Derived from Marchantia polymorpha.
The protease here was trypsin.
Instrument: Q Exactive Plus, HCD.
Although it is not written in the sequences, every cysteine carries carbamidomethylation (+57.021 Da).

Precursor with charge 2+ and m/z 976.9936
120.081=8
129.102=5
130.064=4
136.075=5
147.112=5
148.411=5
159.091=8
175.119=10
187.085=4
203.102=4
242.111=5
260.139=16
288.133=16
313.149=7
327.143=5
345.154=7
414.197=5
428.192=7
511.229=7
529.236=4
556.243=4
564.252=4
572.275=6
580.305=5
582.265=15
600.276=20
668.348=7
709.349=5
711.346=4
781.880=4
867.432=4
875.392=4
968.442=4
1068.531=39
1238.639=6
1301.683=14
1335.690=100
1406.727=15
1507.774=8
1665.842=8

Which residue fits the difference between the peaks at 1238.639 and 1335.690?
For a gap of 97.051, the match is proline (P), with residue mass 97.053.

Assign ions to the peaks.
175.119 y1 | 580.305 y4 | 709.349 y5 | 1068.531 y8 | 1238.639 y10 | 1335.690 y11 | 668.348 y11++ | 1406.727 y12 | 1507.774 y13 | 1665.842 y15 | 288.133 b2 | 345.154 b3 | 327.143 b3-H2O | 428.192 b4-H2O | 529.236 b5-H2O | 600.276 b6-H2O | 867.432 b9-H2O | 260.139 a2 | 203.102 int. TT | 136.075 imm Y | 159.091 imm W

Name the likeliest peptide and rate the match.
TWGTTAPGLPYVEEYIR 0.99

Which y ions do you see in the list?
y1, y4, y5, y8, y10, y11, y12, y13 and y15.

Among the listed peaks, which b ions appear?
b2 and b3.